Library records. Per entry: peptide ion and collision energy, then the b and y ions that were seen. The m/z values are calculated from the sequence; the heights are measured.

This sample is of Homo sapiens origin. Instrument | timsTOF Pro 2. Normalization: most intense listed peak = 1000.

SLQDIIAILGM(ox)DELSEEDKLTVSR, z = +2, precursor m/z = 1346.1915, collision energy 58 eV
557.293 ... 1000 (b5+),
575.351 ... 701 (y5+),
670.377 ... 814 (b6+),
741.414 ... 546 (b7+),
854.498 ... 505 (b8+),
1024.604 ... 217 (b10+),
1163.590 ... 412 (y10+)

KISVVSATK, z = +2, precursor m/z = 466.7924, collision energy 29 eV
242.186 ... 278 (b2+),
248.160 ... 130 (y2+),
319.198 ... 428 (y3+),
406.230 ... 204 (y4+),
505.298 ... 77 (y5+),
527.355 ... 298 (b5+),
604.366 ... 298 (y6+),
614.387 ... 231 (b6+),
685.424 ... 221 (b7+),
691.398 ... 1000 (y7+),
786.472 ... 171 (b8+),
804.483 ... 411 (y8+)

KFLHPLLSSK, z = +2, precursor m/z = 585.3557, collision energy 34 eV
389.255 ... 653 (b3+),
526.314 ... 458 (b4+),
547.345 ... 549 (y5+),
644.398 ... 1000 (y6+),
781.457 ... 743 (y7+),
849.535 ... 299 (b7+),
894.541 ... 583 (y8+),
936.567 ... 549 (b8+),
1041.609 ... 326 (y9+)

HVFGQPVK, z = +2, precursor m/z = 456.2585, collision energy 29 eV
237.135 ... 516 (b2+),
343.234 ... 316 (y3+),
384.203 ... 516 (b3+),
441.224 ... 426 (b4+),
569.283 ... 858 (b5+),
675.382 ... 1000 (y6+),
765.404 ... 335 (b7+),
774.451 ... 529 (y7+)

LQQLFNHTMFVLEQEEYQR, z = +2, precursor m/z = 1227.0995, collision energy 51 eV
595.283 ... 578 (y4+),
630.361 ... 367 (b5+),
744.404 ... 611 (b6+),
852.385 ... 1000 (y6+),
881.463 ... 745 (b7+),
982.510 ... 500 (b8+),
1094.511 ... 355 (y8+),
1193.580 ... 533 (y9+),
1572.736 ... 689 (y12+)

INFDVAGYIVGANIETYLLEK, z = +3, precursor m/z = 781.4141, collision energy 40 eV
276.155 ... 1000 (y2+),
389.239 ... 897 (y3+),
502.324 ... 405 (y4+),
589.298 ... 78 (b5+),
665.387 ... 586 (y5+),
675.369 ... 552 (y12++),
717.357 ... 776 (b7+),
731.911 ... 785 (y13++),
766.435 ... 604 (y6+),
877.472 ... 423 (y16++),
880.420 ... 155 (b8+),
895.477 ... 595 (y7+),
993.504 ... 664 (b9+),
1008.561 ... 500 (y8+),
1122.604 ... 414 (y9+),
1149.594 ... 414 (b11+),
1193.641 ... 181 (y10+),
1250.663 ... 362 (y11+),
1334.674 ... 595 (b13+),
1349.731 ... 621 (y12+)

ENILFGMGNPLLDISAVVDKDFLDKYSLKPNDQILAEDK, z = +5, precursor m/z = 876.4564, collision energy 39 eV
244.093 ... 800 (b2+),
357.177 ... 970 (b3+),
462.219 ... 726 (y4+),
470.261 ... 696 (b4+),
571.788 ... 889 (y10++),
617.329 ... 1000 (b5+),
674.351 ... 622 (b6+),
688.388 ... 519 (y6+),
805.391 ... 533 (b7+),
817.425 ... 629 (y14++),
862.413 ... 185 (b8+),
881.473 ... 578 (y15++),
931.473 ... 178 (y8+),
1126.576 ... 792 (y19++),
1142.569 ... 333 (y10+),
1190.623 ... 467 (y20++),
1248.137 ... 622 (y21++),
1299.677 ... 548 (b12+),
1414.703 ... 430 (b13+)

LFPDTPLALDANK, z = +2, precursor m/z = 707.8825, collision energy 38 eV
447.220 ... 473 (y4+),
560.304 ... 304 (y5+),
631.341 ... 714 (y6+),
744.425 ... 341 (y7+),
841.478 ... 1000 (y8+),
942.525 ... 800 (y9+),
1057.552 ... 345 (y10+),
1083.572 ... 427 (b10+),
1154.605 ... 646 (y11+),
1154.609 ... 300 (b11+)

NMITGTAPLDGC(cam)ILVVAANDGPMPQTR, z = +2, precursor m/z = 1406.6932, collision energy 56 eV
359.175 ... 398 (b3+),
501.278 ... 871 (y4+),
618.292 ... 280 (b6+),
632.318 ... 1000 (y5+),
689.329 ... 527 (b7+),
786.381 ... 677 (b8+),
786.393 ... 613 (y7+),
901.420 ... 97 (y8+),
1014.492 ... 290 (b10+),
1015.463 ... 570 (y9+),
1086.500 ... 709 (y10+),
1157.537 ... 505 (y11+),
1256.605 ... 269 (y12+)

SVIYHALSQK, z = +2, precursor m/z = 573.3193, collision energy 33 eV
300.192 ... 392 (b3+),
362.203 ... 608 (y3+),
463.255 ... 685 (b4+),
475.287 ... 523 (y4+),
546.325 ... 600 (y5+),
600.314 ... 539 (b5+),
671.351 ... 492 (b6+),
683.383 ... 892 (y6+),
784.435 ... 477 (b7+),
846.447 ... 539 (y7+),
871.467 ... 562 (b8+),
959.531 ... 1000 (y8+),
999.526 ... 438 (b9+)

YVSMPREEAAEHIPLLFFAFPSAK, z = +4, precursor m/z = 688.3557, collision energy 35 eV
402.235 ... 44 (y4+),
496.729 ... 71 (b8++),
549.303 ... 52 (y5+),
619.353 ... 7 (y11++),
767.409 ... 6 (y7+),
808.945 ... 1000 (y14++),
844.464 ... 542 (y15++),
879.983 ... 438 (y16++),
914.477 ... 64 (y8+),
944.504 ... 42 (y17++),
992.451 ... 44 (b8+),
992.503 ... 54 (b17++),
1009.025 ... 6 (y18++),
1223.617 ... 31 (b21++)